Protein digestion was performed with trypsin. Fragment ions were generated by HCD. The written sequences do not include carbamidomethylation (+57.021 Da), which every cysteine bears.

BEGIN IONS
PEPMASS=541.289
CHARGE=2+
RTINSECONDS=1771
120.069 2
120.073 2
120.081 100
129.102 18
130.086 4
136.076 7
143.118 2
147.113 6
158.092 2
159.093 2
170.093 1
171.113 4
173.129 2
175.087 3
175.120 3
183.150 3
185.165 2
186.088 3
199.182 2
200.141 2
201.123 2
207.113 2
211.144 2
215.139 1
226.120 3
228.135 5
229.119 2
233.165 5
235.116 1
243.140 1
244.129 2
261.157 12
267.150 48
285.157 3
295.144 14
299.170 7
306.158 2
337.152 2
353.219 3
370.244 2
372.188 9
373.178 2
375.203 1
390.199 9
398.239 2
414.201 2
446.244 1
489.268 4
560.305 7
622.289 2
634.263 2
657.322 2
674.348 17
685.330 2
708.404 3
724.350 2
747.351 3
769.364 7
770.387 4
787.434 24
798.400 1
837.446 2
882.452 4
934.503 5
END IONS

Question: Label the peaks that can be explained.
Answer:
mz,ion
120.081,imm F
267.150,a2
787.434,y7
129.102,y1-H2O
674.348,y6
295.144,b2
261.157,y2
372.188,y3-H2O
390.199,y3
299.170,int(LNA)
560.305,y5
147.113,y1
228.135,int(LN)
934.503,y8
130.086,y1-NH3
489.268,y4
171.113,int(AV)
285.157,int(NAV)
186.088,int(NA)
201.123,int(VE-CO)
158.092,int(NA-CO)
244.129,y2-NH3
657.322,y6-NH3
200.141,int(LN-CO)
143.118,int(AV-CO)
414.201,int(NAVE)
398.239,int(LNAV)
229.119,int(VE)
446.244,int(FLNA)
375.203,int(FLN)

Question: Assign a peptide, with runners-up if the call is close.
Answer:
1) FFLNAVENK, 0.99

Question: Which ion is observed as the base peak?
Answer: At m/z 120.081: imm F, corresponding to the immonium ion of phenylalanine.

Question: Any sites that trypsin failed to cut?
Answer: There are none.

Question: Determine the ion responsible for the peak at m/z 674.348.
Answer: m/z 674.348 is y6: the last 6 residues (NAVENK), charge 1+.